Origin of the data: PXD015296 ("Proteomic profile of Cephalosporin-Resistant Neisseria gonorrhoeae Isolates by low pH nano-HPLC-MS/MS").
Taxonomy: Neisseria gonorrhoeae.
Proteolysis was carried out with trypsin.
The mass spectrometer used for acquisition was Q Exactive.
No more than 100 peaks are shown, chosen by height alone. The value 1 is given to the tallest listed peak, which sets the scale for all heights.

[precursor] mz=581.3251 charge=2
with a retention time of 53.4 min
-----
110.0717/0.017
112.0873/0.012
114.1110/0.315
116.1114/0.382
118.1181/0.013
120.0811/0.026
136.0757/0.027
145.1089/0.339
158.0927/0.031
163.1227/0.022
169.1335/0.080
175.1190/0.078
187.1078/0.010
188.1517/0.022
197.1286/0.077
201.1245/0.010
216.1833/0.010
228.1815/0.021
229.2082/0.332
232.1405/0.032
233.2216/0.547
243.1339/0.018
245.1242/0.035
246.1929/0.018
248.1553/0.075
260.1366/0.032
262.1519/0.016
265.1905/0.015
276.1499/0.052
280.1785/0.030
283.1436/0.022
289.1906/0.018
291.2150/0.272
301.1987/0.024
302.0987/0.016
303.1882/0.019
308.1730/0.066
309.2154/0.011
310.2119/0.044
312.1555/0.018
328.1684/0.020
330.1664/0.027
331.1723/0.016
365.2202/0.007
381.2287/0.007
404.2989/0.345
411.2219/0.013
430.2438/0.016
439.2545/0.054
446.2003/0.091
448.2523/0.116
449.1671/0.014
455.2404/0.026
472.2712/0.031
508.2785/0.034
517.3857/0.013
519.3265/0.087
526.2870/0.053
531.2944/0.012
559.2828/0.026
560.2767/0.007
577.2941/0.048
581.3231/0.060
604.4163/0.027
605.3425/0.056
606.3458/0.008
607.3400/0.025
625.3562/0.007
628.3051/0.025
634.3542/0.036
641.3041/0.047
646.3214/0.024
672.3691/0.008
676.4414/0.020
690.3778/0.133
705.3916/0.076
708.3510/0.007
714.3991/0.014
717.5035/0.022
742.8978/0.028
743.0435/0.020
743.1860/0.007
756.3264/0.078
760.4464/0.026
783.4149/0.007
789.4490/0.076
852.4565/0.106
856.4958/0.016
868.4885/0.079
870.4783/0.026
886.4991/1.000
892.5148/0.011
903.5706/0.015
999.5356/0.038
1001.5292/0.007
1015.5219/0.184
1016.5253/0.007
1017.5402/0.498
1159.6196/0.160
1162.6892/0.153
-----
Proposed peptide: [+144.1021]-MPVLESVSR
Confidence: 99%
Matched intensity: 43%; Bonds covered: 7 of 8; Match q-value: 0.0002
Peak identities:
175.12 y1
262.15 y2
448.25 y4
577.29 y5
690.38 y6
789.45 y7
886.50 y8
276.15 b1
472.27 b3
714.40 b5
158.09 y1-17
245.12 y2-17
430.24 y4-18
559.28 y5-18
672.37 y6-18
868.49 y8-18
783.41 b6-18
248.16 a1
581.32 p^2
310.21 internal PVL
312.16 internal LES-18
330.17 internal LES
439.25 internal PVLE
526.29 internal PVLES
625.36 internal PVLESV
112.09 R-17 immonium
145.11 intact tag
114.11 reporter
116.11 reporter